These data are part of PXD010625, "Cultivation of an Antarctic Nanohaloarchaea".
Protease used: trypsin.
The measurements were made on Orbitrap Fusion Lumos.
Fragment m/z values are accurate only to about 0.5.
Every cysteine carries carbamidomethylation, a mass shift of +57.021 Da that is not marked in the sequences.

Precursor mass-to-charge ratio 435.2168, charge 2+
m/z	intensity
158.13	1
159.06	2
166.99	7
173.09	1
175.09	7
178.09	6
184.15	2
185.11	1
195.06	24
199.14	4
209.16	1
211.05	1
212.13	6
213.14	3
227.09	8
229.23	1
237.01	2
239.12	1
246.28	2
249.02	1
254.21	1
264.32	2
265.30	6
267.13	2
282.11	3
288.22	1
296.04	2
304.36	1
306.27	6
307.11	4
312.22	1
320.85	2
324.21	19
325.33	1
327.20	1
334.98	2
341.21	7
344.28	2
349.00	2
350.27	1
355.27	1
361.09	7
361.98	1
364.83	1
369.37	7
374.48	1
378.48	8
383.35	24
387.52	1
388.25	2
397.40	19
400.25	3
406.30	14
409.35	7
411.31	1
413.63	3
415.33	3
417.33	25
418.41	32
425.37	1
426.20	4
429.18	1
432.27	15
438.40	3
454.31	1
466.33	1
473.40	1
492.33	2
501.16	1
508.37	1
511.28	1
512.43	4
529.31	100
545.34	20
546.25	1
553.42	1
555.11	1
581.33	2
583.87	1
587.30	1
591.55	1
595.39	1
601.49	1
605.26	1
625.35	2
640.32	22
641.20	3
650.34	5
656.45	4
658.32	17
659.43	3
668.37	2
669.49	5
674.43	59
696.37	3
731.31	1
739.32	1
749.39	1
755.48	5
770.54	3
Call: NPEPAWR
Probability correct: 99%
Mods: none
Precursor error: -0.1 ppm
Share of listed intensity explained: 37%
Cleavages seen: 5 of 6
Observed mass: 868.419 Da
Residues whose order the peaks leave open: A5-W6
Peaks accounted for:
y1	175.09
b2-NH3	195.06
b2	212.13
b3-NH3	324.21
b3	341.21
y3	432.27
y4	529.31
y5-H2O	640.32
y5-H2O M+1	641.20
y5	658.32
y5 M+1	659.43
y6	755.48